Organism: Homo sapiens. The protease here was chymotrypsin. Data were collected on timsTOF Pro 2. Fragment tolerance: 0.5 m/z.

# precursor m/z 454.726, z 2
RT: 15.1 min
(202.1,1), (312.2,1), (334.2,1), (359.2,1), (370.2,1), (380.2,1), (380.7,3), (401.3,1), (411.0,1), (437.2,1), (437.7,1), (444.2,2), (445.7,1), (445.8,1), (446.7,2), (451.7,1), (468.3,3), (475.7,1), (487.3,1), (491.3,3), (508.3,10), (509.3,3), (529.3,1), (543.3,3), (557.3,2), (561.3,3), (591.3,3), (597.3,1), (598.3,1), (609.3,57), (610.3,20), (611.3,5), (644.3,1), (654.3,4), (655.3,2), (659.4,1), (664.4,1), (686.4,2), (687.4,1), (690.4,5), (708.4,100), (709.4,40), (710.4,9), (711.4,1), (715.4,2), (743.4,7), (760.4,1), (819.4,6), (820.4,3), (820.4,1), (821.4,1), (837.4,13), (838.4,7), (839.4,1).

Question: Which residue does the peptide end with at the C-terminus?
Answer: Residue: phenylalanine (F).

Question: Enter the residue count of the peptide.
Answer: Its length is 8 residues.

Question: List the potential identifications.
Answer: AEVTREGF (prob. 99%)

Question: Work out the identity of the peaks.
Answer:
y4-17	491.3
y4	508.3
y4 M+1	509.3
y5-18	591.3
y5	609.3
y5 M+1	610.3
y6-18	690.4
y6	708.4
y6 M+1	709.4
b7	743.4
y7-18	819.4
y7	837.4
y7 M+1	838.4